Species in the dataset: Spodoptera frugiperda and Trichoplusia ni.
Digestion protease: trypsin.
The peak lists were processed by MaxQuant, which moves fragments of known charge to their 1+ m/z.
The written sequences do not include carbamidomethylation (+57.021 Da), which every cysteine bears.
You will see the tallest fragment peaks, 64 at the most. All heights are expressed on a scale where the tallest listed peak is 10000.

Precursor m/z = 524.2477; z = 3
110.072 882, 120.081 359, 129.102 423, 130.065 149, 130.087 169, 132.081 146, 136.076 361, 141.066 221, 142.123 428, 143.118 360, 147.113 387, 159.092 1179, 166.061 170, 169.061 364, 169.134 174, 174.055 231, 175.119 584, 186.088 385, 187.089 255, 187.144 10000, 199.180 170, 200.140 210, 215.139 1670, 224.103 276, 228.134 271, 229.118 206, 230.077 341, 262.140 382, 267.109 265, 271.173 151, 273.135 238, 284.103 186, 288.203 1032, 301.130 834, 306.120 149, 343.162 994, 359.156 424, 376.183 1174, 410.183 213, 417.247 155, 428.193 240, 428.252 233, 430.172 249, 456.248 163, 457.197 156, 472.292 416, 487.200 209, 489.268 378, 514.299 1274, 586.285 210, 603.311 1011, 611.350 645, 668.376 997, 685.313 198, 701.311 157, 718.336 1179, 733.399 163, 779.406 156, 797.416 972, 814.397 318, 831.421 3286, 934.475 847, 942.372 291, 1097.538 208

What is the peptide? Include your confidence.
1. EGTWYHEGPPELR, confident

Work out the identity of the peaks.
175.12	y1
288.20	y2
417.25	y3
514.30	y4
611.35	y5
668.38	y6
797.42	y7
934.48	y8
1097.54	y9
271.17	y2-NH3
779.41	y7-H2O
169.06	b2-H2O
942.37	b8-H2O
430.17	YHE internal
110.07	immonium H
136.08	immonium Y
159.09	immonium W

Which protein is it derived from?
U4/U6 small nuclear ribonucleoprotein Prp4 (LOC118278859, A0A9R0E688, Spodoptera frugiperda), residues 148 to 160; number of other genes with the same peptide: 2.

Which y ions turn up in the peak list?
y1, y2, y3, y4, y5, y6, y7, y8 and y9.